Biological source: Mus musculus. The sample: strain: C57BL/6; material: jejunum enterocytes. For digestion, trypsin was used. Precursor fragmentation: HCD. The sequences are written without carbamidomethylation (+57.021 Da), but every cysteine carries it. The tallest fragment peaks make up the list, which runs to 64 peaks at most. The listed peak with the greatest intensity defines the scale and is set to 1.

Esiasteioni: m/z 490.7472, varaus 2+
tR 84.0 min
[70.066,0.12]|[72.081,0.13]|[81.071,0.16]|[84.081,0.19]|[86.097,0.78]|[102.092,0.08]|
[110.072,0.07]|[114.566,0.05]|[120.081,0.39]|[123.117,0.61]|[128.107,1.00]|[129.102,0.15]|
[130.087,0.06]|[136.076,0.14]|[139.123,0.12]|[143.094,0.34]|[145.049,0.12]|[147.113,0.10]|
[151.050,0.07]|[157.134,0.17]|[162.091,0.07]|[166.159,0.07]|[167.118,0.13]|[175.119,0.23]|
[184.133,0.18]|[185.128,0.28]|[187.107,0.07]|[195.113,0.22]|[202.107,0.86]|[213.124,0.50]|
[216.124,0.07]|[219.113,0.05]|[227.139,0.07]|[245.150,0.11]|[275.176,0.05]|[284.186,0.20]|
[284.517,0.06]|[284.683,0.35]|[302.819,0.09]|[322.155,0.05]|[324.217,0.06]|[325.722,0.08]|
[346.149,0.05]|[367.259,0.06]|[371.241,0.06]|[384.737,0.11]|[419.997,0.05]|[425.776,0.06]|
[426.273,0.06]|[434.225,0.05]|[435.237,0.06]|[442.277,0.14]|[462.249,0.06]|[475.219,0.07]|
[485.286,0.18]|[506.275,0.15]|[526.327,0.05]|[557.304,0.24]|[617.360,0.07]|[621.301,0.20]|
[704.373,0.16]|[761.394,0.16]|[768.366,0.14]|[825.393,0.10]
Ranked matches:
- [Acetyl]-IGFDAIM[Oxidation]R | 0.85
Mods: acetylation on the N-terminus and oxidation on M7 | Formula: C43H69N11O13S | Monoisotopic mass: 979.4797 Da | Mass error: +0.1 ppm | Bond coverage: 7 of 7 | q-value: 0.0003 | Order taken from the database: none
Peak identities: 128.107 [a1]; 86.097 [L/I immonium]; 213.124 [b2]; 120.081 [F immonium]; 185.128 [a2]; 557.304 [y5-CH4SO]; 175.119 [y1]; 195.113 [b2-H2O]; 621.301 [y5]; 704.373 [y6-CH4SO]; 761.394 [y7-CH4SO]; 506.275 [y4]; 768.366 [y6]; 442.277 [y4-CH4SO]; 825.393 [y7]; 475.219 [b4]; 435.237 [y3]; 371.241 [y3-CH4SO]; 322.155 [y2]